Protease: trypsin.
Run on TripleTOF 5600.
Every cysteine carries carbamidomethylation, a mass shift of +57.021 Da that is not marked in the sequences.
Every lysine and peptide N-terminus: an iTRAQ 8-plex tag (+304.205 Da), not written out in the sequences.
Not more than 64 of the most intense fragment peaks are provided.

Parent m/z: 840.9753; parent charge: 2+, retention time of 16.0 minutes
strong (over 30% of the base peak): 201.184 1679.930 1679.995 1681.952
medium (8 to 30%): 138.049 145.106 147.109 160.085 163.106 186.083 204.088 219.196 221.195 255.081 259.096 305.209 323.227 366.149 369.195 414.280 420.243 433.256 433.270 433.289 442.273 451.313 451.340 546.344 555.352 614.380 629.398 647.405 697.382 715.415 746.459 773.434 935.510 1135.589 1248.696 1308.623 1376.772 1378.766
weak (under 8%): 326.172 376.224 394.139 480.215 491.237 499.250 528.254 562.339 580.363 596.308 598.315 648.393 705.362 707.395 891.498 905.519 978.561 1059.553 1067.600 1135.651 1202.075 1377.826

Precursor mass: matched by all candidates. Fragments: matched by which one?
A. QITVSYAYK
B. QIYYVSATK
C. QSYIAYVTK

A, sequence QITVSYAYK.

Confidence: very strong
Assigned peaks: [(305.209, "cleaved tag"), (433.270, "b1+"), (451.313, "y1+"), (546.344, "b2+"), (614.380, "y2+"), (629.398, "b3-H2O+"), (647.405, "b3+"), (746.459, "b4+"), (935.510, "y5+"), (978.561, "b6-H2O+"), (1067.600, "b7+"), (1135.651, "y7+"), (1248.696, "y8+")]